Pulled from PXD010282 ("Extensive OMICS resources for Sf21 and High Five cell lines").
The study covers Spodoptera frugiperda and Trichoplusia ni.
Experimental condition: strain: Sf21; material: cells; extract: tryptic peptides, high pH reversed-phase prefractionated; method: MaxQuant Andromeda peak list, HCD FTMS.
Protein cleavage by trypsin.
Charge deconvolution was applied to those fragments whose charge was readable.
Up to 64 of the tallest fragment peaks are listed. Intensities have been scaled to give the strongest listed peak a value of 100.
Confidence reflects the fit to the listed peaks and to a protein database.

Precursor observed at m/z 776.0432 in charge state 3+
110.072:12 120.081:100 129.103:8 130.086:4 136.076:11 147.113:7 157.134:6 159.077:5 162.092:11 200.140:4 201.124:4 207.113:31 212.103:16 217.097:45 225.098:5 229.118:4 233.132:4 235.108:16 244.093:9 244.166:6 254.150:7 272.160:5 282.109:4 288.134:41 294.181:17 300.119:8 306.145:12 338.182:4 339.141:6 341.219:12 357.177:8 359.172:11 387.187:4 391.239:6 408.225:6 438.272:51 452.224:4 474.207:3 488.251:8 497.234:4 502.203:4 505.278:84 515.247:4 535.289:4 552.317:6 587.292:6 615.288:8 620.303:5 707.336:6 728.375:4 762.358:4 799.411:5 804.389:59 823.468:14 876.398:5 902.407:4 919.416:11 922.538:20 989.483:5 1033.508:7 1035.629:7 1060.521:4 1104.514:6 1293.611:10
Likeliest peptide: FSALYNSHLFNIDPSDPNFK
Confidence: 99%
Mods: none | Molecular formula: C108H152N26O32 | Calculated monoisotopic mass: 2325.1066 Da | Mass error: +0.5 ppm | Intensity explained: 71% | Cleavages seen: 11 of 19 | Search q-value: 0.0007
What each peak is:
120.081: immonium F
505.278: y4+
804.389: y7+
217.097: b2-H2O+
288.134: b3-H2O+
207.113: a2+
294.181: y2+
235.108: b2+
212.103: internal-PN
306.145: b3+
110.072: immonium H
136.076: immonium Y
359.172: internal-PNF
919.416: y8+
1293.611: y11+
129.103: y1-H2O+
488.251: y4-NH3+
300.119: internal-DPS
1033.508: b9+
147.113: y1+
254.150: internal-SAL-H2O
707.336: y6+
408.225: y3+
339.141: internal-NSH
620.303: y5+
272.160: internal-SAL
225.098: internal-SH
159.077: internal-SA
502.203: internal-YNSH
130.086: y1-NH3+
338.182: internal-SHL
282.109: internal-DPS-H2O
452.224: internal-NSHL
201.124: internal-ID-CO
229.118: internal-ID